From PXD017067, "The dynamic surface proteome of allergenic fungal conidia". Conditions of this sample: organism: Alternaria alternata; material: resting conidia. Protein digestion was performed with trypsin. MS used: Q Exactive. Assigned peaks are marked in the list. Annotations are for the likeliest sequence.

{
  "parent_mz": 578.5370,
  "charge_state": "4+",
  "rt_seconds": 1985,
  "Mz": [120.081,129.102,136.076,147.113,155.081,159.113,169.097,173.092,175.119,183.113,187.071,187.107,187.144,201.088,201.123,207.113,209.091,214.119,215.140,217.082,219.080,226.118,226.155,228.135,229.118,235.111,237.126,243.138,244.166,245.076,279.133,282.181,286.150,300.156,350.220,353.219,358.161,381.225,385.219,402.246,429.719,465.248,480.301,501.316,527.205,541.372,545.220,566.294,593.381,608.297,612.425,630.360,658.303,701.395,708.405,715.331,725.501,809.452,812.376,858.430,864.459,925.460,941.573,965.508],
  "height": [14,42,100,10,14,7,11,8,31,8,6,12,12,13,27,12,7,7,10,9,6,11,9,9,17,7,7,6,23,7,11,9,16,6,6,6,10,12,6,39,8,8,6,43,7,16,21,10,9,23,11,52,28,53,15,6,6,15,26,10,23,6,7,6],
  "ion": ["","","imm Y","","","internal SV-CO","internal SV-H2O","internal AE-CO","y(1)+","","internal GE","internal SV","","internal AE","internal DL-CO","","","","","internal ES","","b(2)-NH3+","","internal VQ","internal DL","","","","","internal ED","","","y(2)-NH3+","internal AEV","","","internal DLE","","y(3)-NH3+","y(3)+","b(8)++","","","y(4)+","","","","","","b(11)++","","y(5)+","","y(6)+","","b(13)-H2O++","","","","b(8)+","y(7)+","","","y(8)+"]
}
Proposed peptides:
1) NKKGESVDLEDMTYAEVVQR	0.90
Modified residues: none
Elemental formula: C97H159N27O36S
Monoisotopic mass: 2310.1162 Da
Precursor mass error: +1.2 ppm
Backbone bonds with an ion: 9 of 19
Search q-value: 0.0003
Protein: Fatty acid synthase subunit beta (AA0117_g9907, A0A177DWF7)
Residues: 915-934
Observed mass: 2310.119 Da
Residues the ladder does not order: N1-D8, L9-D11, V18-Q19
Probably mixed in: KGDEDIPGLTDIVHPK/3 at m/z 578.64, with y(1)+ at 147.113, y(2)+ at 244.166, y(3)+ at 381.225, b(5)+ at 545.220, y(5)+ at 593.381, b(6)+ at 658.303, y(6)+ at 708.405, y(7)+ at 809.452, b(8)+ at 812.376, b(9)+ at 925.460